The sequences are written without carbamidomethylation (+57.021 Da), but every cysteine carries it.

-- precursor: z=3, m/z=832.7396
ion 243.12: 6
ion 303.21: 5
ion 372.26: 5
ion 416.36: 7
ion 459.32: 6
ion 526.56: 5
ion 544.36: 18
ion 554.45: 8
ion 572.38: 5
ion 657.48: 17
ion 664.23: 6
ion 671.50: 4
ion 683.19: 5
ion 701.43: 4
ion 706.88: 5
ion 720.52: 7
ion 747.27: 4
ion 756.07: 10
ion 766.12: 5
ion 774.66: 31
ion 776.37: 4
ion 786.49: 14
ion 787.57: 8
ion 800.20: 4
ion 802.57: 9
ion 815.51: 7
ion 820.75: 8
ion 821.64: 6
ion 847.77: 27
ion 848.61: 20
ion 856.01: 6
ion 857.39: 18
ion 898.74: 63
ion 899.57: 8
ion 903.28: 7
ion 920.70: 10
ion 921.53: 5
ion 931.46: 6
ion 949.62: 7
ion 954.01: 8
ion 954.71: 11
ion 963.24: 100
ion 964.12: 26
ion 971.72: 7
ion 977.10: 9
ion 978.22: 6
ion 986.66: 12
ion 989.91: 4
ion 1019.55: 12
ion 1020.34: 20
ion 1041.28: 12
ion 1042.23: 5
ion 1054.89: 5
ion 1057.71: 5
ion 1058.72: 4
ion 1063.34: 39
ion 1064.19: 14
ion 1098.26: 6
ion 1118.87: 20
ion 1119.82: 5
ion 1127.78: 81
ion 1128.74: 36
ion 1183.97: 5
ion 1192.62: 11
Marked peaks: {"303.21": "y(2)+ +QR", "416.36": "y(3)+ +L", "544.36": "y(4)+ +Q", "657.48": "y(5)+ +L", "786.49": "y(6)+ +E", "857.39": "y(7)+ +A", "986.66": "y(8)+ +E", "1057.71": "y(9)+ +A", "774.66": "y(13)++", "898.74": "y(15)++ +TF", "963.24": "y(16)++ +E", "1019.55": "y(17)++ +L", "1063.34": "y(18)++ +S", "1127.78": "y(19)++ +E", "243.12": "b(2)+ +IE", "372.26": "b(3)+ +E", "459.32": "b(4)+ +S", "572.38": "b(5)+ +L", "701.43": "b(6)+ +E", "802.57": "b(7)+ +T", "949.62": "b(8)+ +F", "720.52": "b(12)++", "756.07": "b(13)++ +A", "820.75": "b(14)++ +E", "856.01": "b(15)++ +A", "920.70": "b(16)++ +E", "977.10": "b(17)++ +L", "1041.28": "b(18)++ +Q", "954.01": "y(16)-H2O++", "1118.87": "y(19)-H2O++", "554.45": "b(5)-H2O+", "931.46": "b(8)-H2O+", "787.57": "y(6)+ isotope"}
Possible identities:
1) IEESLETFPEELAEAELQLQR and a sodium ion in place of a proton (+21.982 Da), position not fixed by the fragments 0.90
Precursor neutral mass: 2495.197 Da

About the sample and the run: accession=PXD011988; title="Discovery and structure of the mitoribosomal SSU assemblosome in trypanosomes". Sample species: Trypanosoma brucei brucei TREU927. Affinity-purified small subunit assembly intermediate of the Trypanosoma brucei mitochondrial ribosome was analysed by LC-MS/MS to inventory mitoribosomal proteins and maturation factors. The inventory supported a cryo-EM structure. No comparison groups are designed. Proteins were digested with trypsin. The instrument in this experiment was LTQ Orbitrap Elite. Expect fragment mass errors of up to 0.5 m/z.